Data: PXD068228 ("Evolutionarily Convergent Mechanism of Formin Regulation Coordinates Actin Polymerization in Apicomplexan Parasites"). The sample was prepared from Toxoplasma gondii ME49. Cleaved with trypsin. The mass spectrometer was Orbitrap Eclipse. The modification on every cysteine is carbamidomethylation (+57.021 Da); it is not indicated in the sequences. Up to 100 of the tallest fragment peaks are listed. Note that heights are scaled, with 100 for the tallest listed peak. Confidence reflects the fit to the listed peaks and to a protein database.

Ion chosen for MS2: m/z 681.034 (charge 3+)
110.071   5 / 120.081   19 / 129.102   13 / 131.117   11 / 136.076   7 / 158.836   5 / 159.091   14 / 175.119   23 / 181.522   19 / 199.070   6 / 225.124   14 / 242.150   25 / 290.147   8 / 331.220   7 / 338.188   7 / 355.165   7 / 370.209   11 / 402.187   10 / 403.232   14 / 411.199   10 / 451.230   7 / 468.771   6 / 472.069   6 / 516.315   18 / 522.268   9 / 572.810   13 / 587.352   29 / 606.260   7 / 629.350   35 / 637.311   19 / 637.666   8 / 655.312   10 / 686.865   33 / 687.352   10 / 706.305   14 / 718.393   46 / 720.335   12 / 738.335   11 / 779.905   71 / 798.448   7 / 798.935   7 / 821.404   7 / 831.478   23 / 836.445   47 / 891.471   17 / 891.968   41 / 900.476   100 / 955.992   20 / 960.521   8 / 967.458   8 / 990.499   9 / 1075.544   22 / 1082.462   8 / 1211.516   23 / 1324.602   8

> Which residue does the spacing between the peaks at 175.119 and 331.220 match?
The match is arginine (R): gap 156.101, residue mass 156.101.

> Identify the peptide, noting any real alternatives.
LQQLWDIAVQSVEAERR (prob. 99%)

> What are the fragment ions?
159.091 [Imm-W], 175.119 [y1], 225.124 [b2-NH3], 242.150 [b2], 331.220 [y2], 370.209 [b3], 572.810 [y10^2+], 629.350 [y11^2+], 686.865 [y12^2+], 779.905 [y13^2+], 836.445 [y14^2+], 891.471 [y15-H2O^2+], 891.968 [y15-NH3^2+], 900.476 [y15^2+], 955.992 [y16-NH3^2+]